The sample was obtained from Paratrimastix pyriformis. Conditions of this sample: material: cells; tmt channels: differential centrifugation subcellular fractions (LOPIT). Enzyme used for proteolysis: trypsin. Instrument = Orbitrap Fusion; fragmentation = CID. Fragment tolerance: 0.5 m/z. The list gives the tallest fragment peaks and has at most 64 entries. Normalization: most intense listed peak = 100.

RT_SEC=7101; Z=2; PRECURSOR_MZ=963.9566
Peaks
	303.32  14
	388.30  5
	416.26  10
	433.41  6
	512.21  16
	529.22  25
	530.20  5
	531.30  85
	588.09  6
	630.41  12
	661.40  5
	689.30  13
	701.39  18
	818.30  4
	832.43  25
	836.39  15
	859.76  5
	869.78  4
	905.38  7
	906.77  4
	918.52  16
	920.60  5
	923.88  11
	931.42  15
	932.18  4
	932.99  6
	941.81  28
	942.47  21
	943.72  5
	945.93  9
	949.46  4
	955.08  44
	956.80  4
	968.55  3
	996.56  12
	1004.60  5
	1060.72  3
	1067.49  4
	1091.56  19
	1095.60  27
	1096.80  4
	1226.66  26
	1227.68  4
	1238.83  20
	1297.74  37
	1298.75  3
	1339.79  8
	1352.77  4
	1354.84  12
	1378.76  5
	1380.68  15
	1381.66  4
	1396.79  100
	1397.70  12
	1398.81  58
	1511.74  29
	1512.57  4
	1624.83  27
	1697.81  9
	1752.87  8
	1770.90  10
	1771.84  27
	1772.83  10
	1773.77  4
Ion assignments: y2 (303.32) | y4 (529.22) | y5 (630.41) | y6 (701.39) | y7 (832.43) | y8 (931.42) | y9 (1091.56) | y10 (1238.83) | y11 (1339.79) | y12 (1396.79) | y13 (1511.74) | b1 (416.26) | b2 (531.30) | b4 (689.30) | b5 (836.39) | b6 (996.56) | b7 (1095.60) | b8 (1226.66) | b9 (1297.74) | b10 (1398.81) | b12 (1624.83) | b13 (1752.87) | y4-NH3 (512.21) | y12-H2O (1378.76) | b5-H2O (818.30) | b10-H2O (1380.68) | a1 (388.30) | a6 (968.55) | parent-H2O^2+ (955.08) | y4 M+1 (530.20) | b8 M+1 (1227.68) | b9 M+1 (1298.75) | b10-H2O M+1 (1381.66) | y12 M+1 (1397.70) | y13 M+1 (1512.57)
Proposed sequence: [TMT6plex]-WDGTFC[Carbamidomethyl]VMATPEQR (prob. 0.99)
PTMs: a TMT 6/10/11-plex tag on the N-terminus and carbamidomethylation on C6; Molecular formula: C81[13C]4H128N21[15N]O25S2; Precursor mass error: +1.0 ppm; Intensity explained: 75%; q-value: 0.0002; Residues whose order the peaks leave open: P11-E12